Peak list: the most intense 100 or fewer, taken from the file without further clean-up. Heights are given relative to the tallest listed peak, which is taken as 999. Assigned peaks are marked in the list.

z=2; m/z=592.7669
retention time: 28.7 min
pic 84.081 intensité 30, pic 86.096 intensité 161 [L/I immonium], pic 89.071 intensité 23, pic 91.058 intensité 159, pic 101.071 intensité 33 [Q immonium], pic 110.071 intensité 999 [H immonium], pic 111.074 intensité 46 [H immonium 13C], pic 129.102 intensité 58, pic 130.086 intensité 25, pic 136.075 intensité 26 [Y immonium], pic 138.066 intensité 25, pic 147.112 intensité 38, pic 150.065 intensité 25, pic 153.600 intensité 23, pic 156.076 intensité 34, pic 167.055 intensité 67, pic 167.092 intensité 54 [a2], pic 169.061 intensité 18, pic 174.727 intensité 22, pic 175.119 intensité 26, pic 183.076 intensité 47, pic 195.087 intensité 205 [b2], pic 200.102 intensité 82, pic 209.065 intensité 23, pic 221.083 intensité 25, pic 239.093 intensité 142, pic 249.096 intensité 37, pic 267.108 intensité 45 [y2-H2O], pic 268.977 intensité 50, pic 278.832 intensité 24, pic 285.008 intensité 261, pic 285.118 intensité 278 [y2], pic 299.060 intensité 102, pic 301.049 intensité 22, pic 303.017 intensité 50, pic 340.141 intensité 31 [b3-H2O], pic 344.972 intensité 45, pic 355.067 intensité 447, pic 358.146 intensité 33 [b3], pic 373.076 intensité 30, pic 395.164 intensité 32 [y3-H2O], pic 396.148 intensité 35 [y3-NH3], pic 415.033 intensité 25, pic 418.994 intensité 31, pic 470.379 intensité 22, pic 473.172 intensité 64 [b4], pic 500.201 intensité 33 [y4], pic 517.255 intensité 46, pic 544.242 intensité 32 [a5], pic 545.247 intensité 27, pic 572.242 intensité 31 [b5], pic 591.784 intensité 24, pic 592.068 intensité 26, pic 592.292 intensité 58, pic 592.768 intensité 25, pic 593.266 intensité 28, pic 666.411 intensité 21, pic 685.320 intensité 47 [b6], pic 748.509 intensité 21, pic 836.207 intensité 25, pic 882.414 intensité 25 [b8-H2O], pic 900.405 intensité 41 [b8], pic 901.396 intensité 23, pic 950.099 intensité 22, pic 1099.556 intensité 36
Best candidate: HGYDVLSQHE
Posterior probability: 99%
Also possible: none found
Calculated monoisotopic mass: 1183.5258 Da | Precursor mass error: -5.5 ppm | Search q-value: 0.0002 | Species: Nitrospira moscoviensis

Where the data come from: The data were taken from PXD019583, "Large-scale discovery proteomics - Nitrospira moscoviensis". Source organism: Nitrospira moscoviensis. Experimental condition: run type: fraction series; strain: M-1; genome: NZ_CP011801.1; material: cells; medium: NOB mineral salts medium with nitrite; setting: membrane bioreactor, steady state; extract: soluble protein fraction, high pH reversed-phase fractionated; fraction: high pH fraction 2. The protein sample was treated with trypsin for digestion. What were the spectra measured on? Q Exactive.